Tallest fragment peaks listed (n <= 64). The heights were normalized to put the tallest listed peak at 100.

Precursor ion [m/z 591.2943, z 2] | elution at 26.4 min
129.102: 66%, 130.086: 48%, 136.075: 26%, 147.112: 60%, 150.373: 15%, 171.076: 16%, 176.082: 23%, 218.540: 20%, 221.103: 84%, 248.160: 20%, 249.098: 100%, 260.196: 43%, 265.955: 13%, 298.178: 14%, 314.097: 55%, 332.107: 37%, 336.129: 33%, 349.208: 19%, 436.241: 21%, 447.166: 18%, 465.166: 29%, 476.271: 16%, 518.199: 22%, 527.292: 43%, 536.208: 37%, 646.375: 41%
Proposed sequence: (pyro)-QHSEAPLSTTK
Assignment confidence: 99%
Elemental formula: C50H80N14O19 | Precursor mass error: +1.4 ppm | Explained intensity: 67% | Cleavages seen: 8 of 10 | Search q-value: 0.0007 | From protein: Sas10 C-terminal domain-containing protein (KXV57_005057, A0A8H4HQT2) | Location: 347-357 | Protein's organism: Aspergillus fumigatus | Observed mass: 1180.574 Da | Order taken from the database: Q1-H2, P6-L7
Fragment ions: 129.102 is y1-H2O; 130.086 is y1-NH3; 147.112 is y1; 221.103 is a2; 248.160 is y2; 249.098 is b2; 298.178 is int(PLS); 336.129 is b3; 349.208 is y3; 436.241 is y4; 447.166 is b4-H2O; 465.166 is b4; 518.199 is b5-H2O; 536.208 is b5; 646.375 is y6

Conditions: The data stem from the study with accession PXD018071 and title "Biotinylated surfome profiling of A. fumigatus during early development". Sample source (organism): Aspergillus fumigatus CEA10. Recorded for this sample: strain: CEA10; extract: SDS buffer extract. Digestion enzyme: trypsin. Tandem mass spectra were obtained on Q Exactive HF.